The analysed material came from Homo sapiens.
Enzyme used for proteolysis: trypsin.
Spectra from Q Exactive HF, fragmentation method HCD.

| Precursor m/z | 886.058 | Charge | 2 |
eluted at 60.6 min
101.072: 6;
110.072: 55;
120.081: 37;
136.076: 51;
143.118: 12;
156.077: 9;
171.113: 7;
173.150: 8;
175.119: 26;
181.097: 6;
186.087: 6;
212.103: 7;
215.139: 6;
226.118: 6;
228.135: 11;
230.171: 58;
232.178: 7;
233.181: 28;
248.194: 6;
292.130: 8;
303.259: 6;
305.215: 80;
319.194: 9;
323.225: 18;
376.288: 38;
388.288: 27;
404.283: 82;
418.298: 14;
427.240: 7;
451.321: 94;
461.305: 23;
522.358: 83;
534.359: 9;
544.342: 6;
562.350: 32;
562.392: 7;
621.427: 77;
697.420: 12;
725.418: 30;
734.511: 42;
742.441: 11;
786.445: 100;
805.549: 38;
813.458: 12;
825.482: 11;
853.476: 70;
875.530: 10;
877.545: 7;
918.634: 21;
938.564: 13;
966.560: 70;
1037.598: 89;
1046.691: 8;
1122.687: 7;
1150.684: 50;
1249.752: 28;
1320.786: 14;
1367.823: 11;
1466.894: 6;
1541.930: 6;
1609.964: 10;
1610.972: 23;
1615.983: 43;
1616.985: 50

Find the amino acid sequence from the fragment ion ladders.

With m/z 886.058 and charge 2+, the precursor has a neutral mass of 1770.101 Da.

For the y series, read from the C-terminus and start from water plus a proton (19.018):
y1 451.321: +432.303 = K(+304.21)
y2 522.358: +71.037 = A
y3 621.427: +99.069 = V
y4 734.511: +113.084 = L/I
y5 805.549: +71.038 = A
y6 918.634: +113.085 = L/I
y7 1046.691: +128.057 = Q
y? 1367.823: +321.132 = a stretch that the mass alone does not identify
From the last y ion to the whole peptide (MH+): 403.29 = V with the terminal +304.21

b series, N-terminal residue first, counted from a proton (1.007):
b1 404.283: +403.276 = V with the terminal +304.21
b2 461.305: +57.022 = G
b3 562.350: +101.045 = T
b4 725.418: +163.068 = Y
b5 853.476: +128.058 = Q
b6 966.560: +113.084 = L/I
b7 1037.598: +71.038 = A
b8 1150.684: +113.086 = L/I
b9 1249.752: +99.068 = V
b10 1320.786: +71.034 = A
Last b ion to MH+ minus water: 432.31 = K(+304.21)

The peptide in the match is [+304.2071]-VGTYQLAIVAK[+304.2071], at 1770.090 Da by calculation. Telling L from I takes more than these masses.

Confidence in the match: very strong
Fragment ions: {"y1": 451.321, "b7": 1037.598, "y2": 522.358, "b1": 404.283, "intact tag": 305.215, "y3": 621.427, "b5": 853.476, "b6": 966.560, "Imm-Y": 136.076, "b8": 1150.684, "y4": 734.511, "y5": 805.549, "a1": 376.288, "b3": 562.350, "b4": 725.418, "b9": 1249.752, "b2": 461.305, "y6": 918.634, "b10": 1320.786, "a6": 938.564, "a4": 697.420, "internal-VA-CO": 143.118, "y10": 1367.823, "a5": 825.482, "a3": 534.359, "internal-YQ": 292.130, "y7": 1046.691, "a8": 1122.687, "internal-VA": 171.113, "precursor-NH3 2+": 877.545, "b3-H2O": 544.342, "Imm-Q": 101.072}